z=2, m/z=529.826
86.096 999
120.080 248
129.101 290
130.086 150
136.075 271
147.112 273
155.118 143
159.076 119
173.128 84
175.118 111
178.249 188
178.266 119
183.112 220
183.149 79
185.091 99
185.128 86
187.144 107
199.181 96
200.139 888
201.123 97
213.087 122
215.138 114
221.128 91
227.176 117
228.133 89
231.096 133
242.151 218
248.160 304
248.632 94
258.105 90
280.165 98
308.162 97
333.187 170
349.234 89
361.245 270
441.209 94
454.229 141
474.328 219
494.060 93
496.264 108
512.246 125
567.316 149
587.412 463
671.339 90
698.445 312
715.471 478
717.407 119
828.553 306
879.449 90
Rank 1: ETLQLLLTK [0.99]
Modifications: none
Formula: C48H87N11O15
Theoretical neutral mass: 1057.6383 Da
Explained intensity: 56%
Bonds covered: 7 of 8
Order taken from the database: E1-T2
Assignments:
* 147.11 = y1
* 248.16 = y2
* 361.25 = y3
* 474.33 = y4
* 587.41 = y5
* 715.47 = y6
* 828.55 = y7
* 231.10 = b2
* 129.10 = y1-H2O
* 130.09 = y1-NH3
* 698.45 = y6-NH3
* 349.23 = y6-H2O++
* 213.09 = b2-H2O
* 454.23 = b4-H2O
* 567.32 = b5-H2O
* 187.14 = int(TL-CO)
* 199.18 = int(LL-CO)
* 215.14 = int(TL)
* 227.18 = int(LL)
* 242.15 = int(LQ)
* 86.10 = Imm-L/I

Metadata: Recorded for this sample: organism: Saccharomyces cerevisiae. Protein cleavage by trypsin. Note that fragmentation was by HCD.